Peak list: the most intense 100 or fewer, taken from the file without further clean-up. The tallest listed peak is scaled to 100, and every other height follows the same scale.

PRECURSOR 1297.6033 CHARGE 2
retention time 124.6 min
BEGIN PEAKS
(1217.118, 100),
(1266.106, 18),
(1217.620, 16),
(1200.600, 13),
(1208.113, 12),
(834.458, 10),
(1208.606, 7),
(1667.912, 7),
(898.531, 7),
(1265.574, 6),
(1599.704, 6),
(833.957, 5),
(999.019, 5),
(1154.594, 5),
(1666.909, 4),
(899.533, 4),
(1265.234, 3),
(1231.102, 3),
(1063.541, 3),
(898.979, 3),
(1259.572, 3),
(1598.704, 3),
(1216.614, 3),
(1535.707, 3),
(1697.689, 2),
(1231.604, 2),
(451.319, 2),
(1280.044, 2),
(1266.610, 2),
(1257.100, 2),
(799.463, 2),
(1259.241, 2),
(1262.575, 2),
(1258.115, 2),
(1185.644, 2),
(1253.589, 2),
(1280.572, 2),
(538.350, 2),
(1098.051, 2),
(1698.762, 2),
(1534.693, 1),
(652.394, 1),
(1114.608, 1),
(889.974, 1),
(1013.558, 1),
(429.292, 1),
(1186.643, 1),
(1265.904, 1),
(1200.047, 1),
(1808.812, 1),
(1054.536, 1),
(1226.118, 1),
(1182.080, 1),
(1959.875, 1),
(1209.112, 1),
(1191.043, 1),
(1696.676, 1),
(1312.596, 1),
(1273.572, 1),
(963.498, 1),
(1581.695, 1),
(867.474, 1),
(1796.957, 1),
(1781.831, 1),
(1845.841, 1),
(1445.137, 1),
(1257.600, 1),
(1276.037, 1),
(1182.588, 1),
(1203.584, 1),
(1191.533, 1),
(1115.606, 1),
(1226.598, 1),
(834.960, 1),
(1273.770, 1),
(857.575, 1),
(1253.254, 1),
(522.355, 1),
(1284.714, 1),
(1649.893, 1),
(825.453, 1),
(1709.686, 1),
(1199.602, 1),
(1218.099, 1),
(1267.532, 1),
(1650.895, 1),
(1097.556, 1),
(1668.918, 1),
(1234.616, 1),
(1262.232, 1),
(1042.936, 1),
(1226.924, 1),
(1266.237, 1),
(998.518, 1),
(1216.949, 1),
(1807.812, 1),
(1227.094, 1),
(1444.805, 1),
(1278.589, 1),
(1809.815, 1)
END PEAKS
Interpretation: [+42.0106]-M[+15.9949]LS[+79.9663]EAEEPREVATDVFNSK[+304.2071]
Probability correct: 90%
Modified residues: acetylation on the N-terminus, oxidation on M1, phosphorylation on S3 and a TMTpro tag on K19; Calculated monoisotopic mass: 2593.1944 Da; Error: -0.9 ppm; Backbone bonds with an ion: 11 of 18; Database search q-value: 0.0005; Source protein: Tumor necrosis factor alpha-induced protein 8 (Tnfaip8, Q921Z5); Residues: 1-19; Organism: Mus musculus; Stretches of unproven order: M1-E4, A5-E7, P8-E10
Identified fragments:
451.319,y1
538.350,y2
652.394,y3
799.463,y4
833.957,y12^2
834.458,y12^2 13C
834.960,y12^2 13C2
898.531,y5
899.533,y5 13C
998.518,y15^2
1013.558,y6
1054.536,y16-NH3^2
1097.556,y17-H3PO4^2
1098.051,y17-H3PO4^2 13C
1114.608,y7
1115.606,y7 13C
1185.644,y8
1186.643,y8 13C
1284.714,y9
1598.704,b14-H3PO4
1649.893,y12-NH3
1650.895,y12-NH3 13C
1666.909,y12
1667.912,y12 13C
1668.918,y12 13C2
1696.676,b14

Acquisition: Organism(s): Mus musculus. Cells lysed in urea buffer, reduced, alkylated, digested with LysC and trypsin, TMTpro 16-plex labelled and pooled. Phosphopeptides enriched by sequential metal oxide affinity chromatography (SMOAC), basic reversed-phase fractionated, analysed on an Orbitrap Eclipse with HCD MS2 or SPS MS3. Experimental condition: material: bone marrow-derived macrophages. Digestion: trypsin. Precursors were fragmented using CID; instrument: Orbitrap Eclipse.